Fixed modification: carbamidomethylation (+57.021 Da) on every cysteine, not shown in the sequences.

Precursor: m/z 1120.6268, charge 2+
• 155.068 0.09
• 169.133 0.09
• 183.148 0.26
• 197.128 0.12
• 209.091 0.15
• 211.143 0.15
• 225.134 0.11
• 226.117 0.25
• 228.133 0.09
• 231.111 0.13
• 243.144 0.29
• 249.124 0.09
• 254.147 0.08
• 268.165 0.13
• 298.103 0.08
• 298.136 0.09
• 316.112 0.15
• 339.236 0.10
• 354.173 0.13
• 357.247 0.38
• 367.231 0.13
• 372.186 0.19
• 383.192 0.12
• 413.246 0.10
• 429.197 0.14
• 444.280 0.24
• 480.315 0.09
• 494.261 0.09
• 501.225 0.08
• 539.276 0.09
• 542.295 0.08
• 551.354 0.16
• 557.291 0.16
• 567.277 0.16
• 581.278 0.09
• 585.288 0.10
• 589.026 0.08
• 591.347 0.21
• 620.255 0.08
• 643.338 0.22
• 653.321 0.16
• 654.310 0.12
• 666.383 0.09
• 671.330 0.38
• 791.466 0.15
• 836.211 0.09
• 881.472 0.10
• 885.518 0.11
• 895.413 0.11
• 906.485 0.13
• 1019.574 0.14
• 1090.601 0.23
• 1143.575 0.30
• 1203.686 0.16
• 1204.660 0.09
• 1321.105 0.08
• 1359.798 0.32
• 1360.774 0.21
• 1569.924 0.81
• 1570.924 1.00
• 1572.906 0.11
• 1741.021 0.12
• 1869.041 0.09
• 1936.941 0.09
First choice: NKEEGLPIGVIAIDSIFSPIK
Confidence: high, 99%
Monoisotopic mass: 2239.2464 Da | Error: -3.3 ppm | Explained intensity: 68% | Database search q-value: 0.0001 | Protein match: DNA-directed RNA polymerase subunit alpha (rpoA, A0A0K2G9L2) | Location: 159-179 | Taxon: Nitrospira moscoviensis
Peak assignments: y3 = 357.25; y4 = 444.28; y5 = 591.35; y7 = 791.47; y8 = 906.49; y9 = 1019.57; y10 = 1090.60; y11 = 1203.69; y13 = 1359.80; y15 = 1569.92; y18 = 1869.04; b2 = 243.14; b3 = 372.19; b4 = 501.23; b6 = 671.33; b8 = 881.47; y3-H2O = 339.24; b2-H2O = 225.13; b2-NH3 = 226.12; b3-H2O = 354.17; b6-H2O = 653.32; b6-NH3 = 654.31; b12-NH3 = 1204.66; a6 = 643.34; internal LP-CO = 183.15; internal LP = 211.14; internal GLP = 268.17; internal EEG-H2O = 298.10; internal EEG = 316.11; internal PIGV = 367.23; internal EEGL = 429.20; internal PIGVI = 480.32; internal PIGVIA = 551.35; y15 isotope = 1570.92

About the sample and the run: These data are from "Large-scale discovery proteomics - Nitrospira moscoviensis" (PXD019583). Sample organism: Nitrospira moscoviensis. Conditions of this sample: run type: fraction series; strain: M-1; genome: NZ_CP011801.1; material: cells; medium: NOB mineral salts medium with nitrite; setting: membrane bioreactor, steady state; extract: soluble protein fraction, high pH reversed-phase fractionated; fraction: high pH fraction 7. Proteins were subjected to digestion with trypsin. The mass spectrometer used for acquisition was Q Exactive.